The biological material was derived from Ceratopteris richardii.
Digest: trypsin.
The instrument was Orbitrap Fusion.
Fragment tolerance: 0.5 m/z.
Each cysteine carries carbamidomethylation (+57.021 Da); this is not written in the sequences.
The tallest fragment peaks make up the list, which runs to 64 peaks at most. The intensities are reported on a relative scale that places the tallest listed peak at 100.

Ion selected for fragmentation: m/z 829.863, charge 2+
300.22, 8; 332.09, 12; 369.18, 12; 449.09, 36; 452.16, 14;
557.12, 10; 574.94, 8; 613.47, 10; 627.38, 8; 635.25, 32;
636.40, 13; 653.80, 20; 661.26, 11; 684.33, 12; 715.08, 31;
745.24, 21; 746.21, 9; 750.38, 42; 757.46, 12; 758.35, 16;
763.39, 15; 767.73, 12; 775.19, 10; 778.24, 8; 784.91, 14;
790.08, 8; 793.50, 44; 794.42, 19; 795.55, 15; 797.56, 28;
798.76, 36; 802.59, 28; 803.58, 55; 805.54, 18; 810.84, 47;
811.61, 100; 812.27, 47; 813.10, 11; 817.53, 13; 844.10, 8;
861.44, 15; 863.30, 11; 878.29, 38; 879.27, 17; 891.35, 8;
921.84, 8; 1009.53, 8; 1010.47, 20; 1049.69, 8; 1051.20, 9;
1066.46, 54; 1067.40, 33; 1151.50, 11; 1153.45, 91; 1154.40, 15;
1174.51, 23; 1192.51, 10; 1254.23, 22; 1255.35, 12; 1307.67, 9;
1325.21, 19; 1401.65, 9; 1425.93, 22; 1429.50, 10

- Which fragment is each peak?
  449.09 → y4
635.25 → y6 +SV
750.38 → y7 +D
878.29 → y8 +Q
1009.53 → y9 +M
1066.46 → y10 +G
1153.45 → y11 +S
715.08 → y14^2 +SST
300.22 → b3-H2O
574.94 → b6-H2O
891.35 → b9-H2O
1192.51 → b12-H2O
636.40 → y6 isotope
879.27 → y8 isotope
1067.40 → y10 isotope
1154.40 → y11 isotope

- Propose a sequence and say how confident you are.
  #1 ETSSTSGMQDSVNTSK 99%

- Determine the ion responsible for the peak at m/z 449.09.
  m/z 449.09: y4, the last 4 residues (NTSK), charge 1+.